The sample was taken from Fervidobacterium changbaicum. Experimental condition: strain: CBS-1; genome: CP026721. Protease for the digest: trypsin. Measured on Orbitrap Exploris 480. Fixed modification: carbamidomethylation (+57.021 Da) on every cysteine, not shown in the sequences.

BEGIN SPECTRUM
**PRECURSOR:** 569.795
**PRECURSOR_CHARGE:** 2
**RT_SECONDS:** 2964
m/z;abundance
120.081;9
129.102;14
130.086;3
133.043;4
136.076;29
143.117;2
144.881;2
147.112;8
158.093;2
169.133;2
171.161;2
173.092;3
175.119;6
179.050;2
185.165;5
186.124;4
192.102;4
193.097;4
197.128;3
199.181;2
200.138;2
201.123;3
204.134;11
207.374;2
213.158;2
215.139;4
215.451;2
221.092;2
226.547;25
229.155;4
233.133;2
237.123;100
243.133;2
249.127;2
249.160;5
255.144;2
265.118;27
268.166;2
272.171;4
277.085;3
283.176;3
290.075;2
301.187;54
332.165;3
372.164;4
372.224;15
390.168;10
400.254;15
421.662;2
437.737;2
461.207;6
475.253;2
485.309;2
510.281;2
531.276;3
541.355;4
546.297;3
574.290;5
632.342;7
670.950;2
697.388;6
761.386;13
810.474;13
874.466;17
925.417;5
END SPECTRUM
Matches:
#1 TYLEM[+15.9949]IAPGK, very strong
Molecular formula: C51H83N11O16S
Explained intensity: 69%
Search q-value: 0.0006
Protein's organism: Fervidobacterium changbaicum
Order not fixed by the main ion series: T1-Y2
Annotated peaks:
129.102	y1-H2O
130.086	y1-NH3
136.076	immonium Y
147.112	y1
186.124	y2-H2O
204.134	y2
215.139	internal LE-CO
237.123	a2
243.133	internal LE
265.118	b2
277.085	internal EM[+15.9949]
283.176	y3-H2O
301.187	y3
332.165	internal M[+15.9949]IA
372.224	y4
390.168	internal LEM[+15.9949]
437.737	y8²⁺
461.207	internal EM[+15.9949]IA
485.309	y5
632.342	y6
697.388	y7-CH4SO
761.386	y7
810.474	y8-CH4SO
874.466	y8